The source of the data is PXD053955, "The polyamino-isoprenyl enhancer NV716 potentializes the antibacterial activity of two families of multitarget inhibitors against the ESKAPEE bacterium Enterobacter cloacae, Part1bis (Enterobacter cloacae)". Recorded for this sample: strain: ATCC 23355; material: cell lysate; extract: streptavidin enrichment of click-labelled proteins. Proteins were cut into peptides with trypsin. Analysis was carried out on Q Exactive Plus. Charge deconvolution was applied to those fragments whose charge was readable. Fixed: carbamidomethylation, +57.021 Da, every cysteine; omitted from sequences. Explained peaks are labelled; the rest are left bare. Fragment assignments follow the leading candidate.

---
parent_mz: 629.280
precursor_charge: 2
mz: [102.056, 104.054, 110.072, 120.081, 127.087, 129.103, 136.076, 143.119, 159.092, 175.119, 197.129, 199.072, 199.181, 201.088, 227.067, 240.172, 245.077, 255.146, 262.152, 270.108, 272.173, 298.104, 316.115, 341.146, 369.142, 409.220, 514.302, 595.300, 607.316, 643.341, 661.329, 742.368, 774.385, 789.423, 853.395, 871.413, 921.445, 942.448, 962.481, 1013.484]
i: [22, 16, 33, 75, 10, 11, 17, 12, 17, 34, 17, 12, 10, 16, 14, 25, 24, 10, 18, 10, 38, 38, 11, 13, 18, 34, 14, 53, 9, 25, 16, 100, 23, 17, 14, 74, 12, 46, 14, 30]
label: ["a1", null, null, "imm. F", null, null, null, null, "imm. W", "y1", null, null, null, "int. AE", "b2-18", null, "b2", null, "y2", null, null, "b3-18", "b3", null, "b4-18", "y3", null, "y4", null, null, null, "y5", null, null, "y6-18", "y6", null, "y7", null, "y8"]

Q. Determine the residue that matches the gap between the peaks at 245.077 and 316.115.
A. Measured gap 71.038 versus residue mass 71.037: a match to alanine (A).

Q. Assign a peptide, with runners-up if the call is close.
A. EDAAEFWFSR
Conf.: 0.99
Close rivals: none in contention

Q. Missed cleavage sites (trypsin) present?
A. Zero missed sites.

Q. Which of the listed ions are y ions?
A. y1, y2, y3, y4, y5, y6, y7 and y8.

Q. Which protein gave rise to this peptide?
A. Aminodeoxychorismate synthase component 1 (pabB, A0A7H8UKS6), residues 15 to 24.